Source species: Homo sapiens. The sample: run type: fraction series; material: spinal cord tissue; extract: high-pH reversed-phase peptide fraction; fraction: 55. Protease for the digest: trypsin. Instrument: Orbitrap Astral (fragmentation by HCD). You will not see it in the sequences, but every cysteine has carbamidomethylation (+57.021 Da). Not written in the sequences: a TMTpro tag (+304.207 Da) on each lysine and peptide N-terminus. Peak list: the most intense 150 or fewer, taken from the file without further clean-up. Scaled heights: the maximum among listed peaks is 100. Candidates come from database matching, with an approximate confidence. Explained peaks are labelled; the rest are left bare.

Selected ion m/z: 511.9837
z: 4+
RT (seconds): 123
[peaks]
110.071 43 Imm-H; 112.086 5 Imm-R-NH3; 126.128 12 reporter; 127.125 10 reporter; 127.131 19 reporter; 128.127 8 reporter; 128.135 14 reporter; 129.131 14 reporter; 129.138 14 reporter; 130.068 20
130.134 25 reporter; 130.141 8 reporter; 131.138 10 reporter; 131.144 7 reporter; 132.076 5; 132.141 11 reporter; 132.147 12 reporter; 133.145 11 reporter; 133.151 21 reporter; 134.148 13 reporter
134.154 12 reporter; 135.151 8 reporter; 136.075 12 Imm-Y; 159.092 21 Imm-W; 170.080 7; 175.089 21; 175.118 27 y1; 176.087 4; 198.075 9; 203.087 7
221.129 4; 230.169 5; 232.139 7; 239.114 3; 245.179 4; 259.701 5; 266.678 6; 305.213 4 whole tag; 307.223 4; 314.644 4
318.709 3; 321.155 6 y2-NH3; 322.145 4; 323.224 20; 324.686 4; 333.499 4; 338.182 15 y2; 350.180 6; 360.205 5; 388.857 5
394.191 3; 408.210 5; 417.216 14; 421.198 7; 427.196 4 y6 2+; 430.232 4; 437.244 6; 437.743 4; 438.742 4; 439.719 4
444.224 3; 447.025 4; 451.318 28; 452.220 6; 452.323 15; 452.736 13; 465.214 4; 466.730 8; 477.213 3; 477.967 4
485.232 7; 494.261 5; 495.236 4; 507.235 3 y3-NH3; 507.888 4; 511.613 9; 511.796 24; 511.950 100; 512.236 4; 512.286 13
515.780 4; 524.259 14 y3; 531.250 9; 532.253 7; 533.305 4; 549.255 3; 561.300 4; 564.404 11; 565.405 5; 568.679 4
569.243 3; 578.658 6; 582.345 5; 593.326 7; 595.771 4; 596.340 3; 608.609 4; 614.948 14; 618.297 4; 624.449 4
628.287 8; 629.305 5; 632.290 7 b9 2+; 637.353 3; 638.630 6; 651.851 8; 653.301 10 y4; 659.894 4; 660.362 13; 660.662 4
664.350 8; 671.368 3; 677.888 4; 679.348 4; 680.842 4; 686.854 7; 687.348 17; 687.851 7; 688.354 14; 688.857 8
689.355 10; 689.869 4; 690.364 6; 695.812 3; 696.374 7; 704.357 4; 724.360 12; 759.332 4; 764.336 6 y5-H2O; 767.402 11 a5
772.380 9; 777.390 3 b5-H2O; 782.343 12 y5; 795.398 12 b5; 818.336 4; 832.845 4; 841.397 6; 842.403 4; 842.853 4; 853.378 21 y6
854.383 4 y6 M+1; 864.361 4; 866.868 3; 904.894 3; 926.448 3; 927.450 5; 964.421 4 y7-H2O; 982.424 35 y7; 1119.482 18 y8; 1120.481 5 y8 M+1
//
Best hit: MASSNMHEAEEWYR (confidence 99%)
Molecular formula: C81[13C]7H130N22[15N]2O28S2
Precursor mass error: -2.3 ppm
Intensity explained: 40%
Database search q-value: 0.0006
Species: Homo sapiens
Peptide ends: one end was not made by the enzyme